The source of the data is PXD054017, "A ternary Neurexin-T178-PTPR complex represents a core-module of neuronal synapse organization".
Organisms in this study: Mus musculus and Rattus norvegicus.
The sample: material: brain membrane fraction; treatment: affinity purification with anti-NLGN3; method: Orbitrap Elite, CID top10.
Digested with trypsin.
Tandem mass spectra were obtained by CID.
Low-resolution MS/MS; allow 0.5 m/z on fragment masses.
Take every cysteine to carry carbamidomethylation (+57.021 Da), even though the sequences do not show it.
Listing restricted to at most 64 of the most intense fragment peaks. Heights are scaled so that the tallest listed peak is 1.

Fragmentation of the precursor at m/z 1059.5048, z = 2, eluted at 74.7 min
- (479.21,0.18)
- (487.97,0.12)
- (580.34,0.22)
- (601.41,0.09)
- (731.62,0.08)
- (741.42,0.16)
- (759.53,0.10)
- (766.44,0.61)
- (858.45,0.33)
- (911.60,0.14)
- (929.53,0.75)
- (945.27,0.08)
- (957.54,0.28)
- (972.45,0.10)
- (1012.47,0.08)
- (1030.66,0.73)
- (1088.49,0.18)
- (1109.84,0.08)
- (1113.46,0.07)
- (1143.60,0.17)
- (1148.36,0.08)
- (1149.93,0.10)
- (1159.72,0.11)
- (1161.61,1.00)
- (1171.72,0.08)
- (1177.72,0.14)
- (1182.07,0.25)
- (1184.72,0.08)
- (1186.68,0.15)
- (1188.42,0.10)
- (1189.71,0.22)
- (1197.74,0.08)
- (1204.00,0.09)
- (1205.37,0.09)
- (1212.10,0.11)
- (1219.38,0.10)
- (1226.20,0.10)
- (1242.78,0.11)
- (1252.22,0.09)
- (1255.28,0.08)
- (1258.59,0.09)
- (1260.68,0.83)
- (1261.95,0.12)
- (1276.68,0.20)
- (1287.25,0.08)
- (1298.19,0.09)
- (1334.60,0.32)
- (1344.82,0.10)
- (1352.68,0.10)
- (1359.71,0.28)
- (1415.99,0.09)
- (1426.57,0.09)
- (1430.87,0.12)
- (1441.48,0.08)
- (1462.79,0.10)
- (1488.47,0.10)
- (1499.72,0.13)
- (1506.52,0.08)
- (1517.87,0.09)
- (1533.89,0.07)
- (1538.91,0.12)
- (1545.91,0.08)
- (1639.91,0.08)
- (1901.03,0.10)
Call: unknown
Precursor neutral mass: 2116.995 Da